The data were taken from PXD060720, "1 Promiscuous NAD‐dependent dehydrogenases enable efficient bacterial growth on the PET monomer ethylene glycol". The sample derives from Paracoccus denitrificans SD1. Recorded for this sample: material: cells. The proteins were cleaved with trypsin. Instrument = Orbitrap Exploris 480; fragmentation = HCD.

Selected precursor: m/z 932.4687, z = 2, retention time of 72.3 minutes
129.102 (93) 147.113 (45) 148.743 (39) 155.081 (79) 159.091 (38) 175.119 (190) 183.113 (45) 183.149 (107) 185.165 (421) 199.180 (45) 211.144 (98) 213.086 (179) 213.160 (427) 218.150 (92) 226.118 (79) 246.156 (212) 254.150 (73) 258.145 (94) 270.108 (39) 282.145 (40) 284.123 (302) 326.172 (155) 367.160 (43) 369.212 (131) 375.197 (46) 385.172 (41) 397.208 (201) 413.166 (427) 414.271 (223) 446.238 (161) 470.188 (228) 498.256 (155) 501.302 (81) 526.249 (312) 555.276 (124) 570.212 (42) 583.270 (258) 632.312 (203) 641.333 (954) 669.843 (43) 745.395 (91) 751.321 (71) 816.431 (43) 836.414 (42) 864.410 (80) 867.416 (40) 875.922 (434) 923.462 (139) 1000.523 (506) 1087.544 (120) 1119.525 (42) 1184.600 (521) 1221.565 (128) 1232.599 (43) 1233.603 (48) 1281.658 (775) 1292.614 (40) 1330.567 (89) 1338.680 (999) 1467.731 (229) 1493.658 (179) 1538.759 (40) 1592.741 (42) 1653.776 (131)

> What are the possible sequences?
1) IPDAEGPPSPSALWAEAR | secure, 99%

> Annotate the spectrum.
175.119	y1
246.156	y2
375.197	y3
446.238	y4
632.312	y5
745.395	y6
816.431	y7
1000.523	y9
1087.544	y10
1184.600	y11
1281.658	y12
641.333	y12(2+)
1338.680	y13
669.843	y13(2+)
1467.731	y14
1538.759	y15
1653.776	y16
875.922	y17(2+)
211.144	b2
326.172	b3
397.208	b4
526.249	b5
583.270	b6
864.410	b9
1119.525	b12
1232.599	b13
867.416	y17-NH3(2+)
183.149	a2
369.212	a4
498.256	a5
555.276	a6
836.414	a9
923.462	prec-H2O(2+)
155.081	GP internal
213.086	PD internal
282.145	PPS internal
284.123	PDA internal
413.166	PDAE internal
470.188	PDAEG internal
159.091	imm(W)
1233.603	b13 13C

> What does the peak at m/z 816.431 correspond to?
The peak at m/z 816.431 is the ion y7, which here means the last 7 residues (ALWAEAR), charge 1+.

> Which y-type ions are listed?
y1, y2, y3, y4, y5, y6, y7, y9, y10, y11, y12, y13, y14, y15, y16 and y17.

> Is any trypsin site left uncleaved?
Zero.

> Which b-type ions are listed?
b2, b3, b4, b5, b6, b9, b12 and b13.